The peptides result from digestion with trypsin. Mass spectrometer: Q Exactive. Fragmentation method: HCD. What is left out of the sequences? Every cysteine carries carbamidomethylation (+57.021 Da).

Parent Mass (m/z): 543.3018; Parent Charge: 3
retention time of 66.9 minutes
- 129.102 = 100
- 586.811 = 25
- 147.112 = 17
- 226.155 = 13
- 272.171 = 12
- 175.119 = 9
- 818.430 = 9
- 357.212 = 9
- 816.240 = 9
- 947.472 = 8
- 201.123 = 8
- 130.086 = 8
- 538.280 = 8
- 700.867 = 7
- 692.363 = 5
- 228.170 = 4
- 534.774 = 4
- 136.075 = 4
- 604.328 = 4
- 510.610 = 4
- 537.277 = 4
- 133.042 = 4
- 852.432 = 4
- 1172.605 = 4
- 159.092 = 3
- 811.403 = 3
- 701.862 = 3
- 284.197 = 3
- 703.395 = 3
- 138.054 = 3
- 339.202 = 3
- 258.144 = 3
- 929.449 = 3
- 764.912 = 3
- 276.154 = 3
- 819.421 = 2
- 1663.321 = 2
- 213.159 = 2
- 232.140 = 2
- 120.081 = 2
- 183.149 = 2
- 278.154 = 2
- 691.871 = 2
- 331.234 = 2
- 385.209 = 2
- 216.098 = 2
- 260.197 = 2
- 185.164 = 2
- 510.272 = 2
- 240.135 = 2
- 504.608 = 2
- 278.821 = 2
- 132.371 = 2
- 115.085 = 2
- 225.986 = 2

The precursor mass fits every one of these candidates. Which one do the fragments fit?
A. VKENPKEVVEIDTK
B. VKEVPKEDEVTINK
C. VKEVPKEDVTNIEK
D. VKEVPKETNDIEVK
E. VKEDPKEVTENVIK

Choice C (VKEVPKEDVTNIEK). The b and y ion matches total 5 for A, 11 for B, 13 for C, 11 for D and 7 for E.

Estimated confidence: almost certain, 99%
Annotation:
- 129.102: y(1)-18
- 130.086: y(1)-17
- 147.112: y(1)
- 228.170: b(2)
- 258.144: y(2)-18
- 276.154: y(2)
- 339.202: b(3)-18
- 357.212: b(3)
- 538.280: y(9)(2+)
- 586.811: y(10)(2+)
- 604.328: y(5)
- 700.867: y(12)(2+)
- 703.395: y(6)
- 764.912: y(13)(2+)
- 818.430: y(7)
- 929.449: y(8)-18
- 947.472: y(8)
- 1172.605: y(10)